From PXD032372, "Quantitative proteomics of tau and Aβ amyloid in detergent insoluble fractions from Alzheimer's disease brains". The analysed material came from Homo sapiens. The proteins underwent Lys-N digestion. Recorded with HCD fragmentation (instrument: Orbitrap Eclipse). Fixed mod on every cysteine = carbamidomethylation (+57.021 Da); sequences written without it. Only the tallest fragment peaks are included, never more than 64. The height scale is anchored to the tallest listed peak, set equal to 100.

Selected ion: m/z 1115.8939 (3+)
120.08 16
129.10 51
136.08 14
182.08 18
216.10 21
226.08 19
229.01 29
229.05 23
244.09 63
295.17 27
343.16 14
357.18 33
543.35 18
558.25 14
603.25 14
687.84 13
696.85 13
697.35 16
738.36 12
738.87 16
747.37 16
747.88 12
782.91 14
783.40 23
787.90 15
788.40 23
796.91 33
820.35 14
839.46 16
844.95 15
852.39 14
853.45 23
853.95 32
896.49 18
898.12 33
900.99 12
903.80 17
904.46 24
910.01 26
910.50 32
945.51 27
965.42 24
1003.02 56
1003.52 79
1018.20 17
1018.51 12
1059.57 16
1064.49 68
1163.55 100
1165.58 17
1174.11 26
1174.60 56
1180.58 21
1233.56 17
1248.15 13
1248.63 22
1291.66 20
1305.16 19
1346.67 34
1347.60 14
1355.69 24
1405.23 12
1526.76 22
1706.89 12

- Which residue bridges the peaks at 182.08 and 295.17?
  Observed 113.09, residue mass 113.08, matched to leucine or isoleucine (L/I).

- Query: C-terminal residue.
  Residue: tyrosine (Y).

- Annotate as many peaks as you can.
  182.08 → y(1)+ +Y
295.17 → y(2)+ +I
738.36 → y(6)+
1248.15 → y(22)++
603.25 → b(6)+
965.42 → b(9)+ +FTN
1064.49 → b(10)+ +V
1163.55 → b(11)+ +V
1291.66 → b(12)+ +K
696.85 → b(13)++ +T
747.37 → b(14)++ +T
796.91 → b(15)++ +V
853.45 → b(16)++ +L
910.01 → b(17)++ +L
945.51 → b(18)++ +A
1003.02 → b(19)++ +D
1059.57 → b(20)++ +I
1174.11 → b(22)++ +ND
687.84 → b(13)-H2O++
738.87 → b(14)-NH3++
787.90 → b(15)-H2O++
788.40 → b(15)-NH3++
844.95 → b(16)-NH3++
900.99 → b(17)-H2O++
1165.58 → b(22)-NH3++
1346.67 → b(25)-NH3++
216.10 → int. TN
226.08 → int. NE-H2O
244.09 → int. NE
343.16 → int. DIN
357.18 → int. NEI
120.08 → immonium F
136.08 → immonium Y
697.35 → b(13)++ isotope
853.95 → b(16)++ isotope
1003.52 → b(19)++ isotope
1174.60 → b(22)++ isotope

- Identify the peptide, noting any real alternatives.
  {"KAAGCDFTNVVKTTVLLADINDFNTVNEIY": "99%"}

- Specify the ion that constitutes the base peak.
  m/z 1163.55 is identified as b(11)+, representing the first 11 residues (KAAGCDFTNVV), charge 1+.

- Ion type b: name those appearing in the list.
  b6, b9, b10, b11, b12, b13, b14, b15, b16, b17, b18, b19, b20 and b22.

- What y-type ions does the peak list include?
  y1, y2, y6 and y22.

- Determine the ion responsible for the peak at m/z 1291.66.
  The signal at m/z 1291.66 is annotated b(12)+: the first 12 residues (KAAGCDFTNVVK), charge 1+.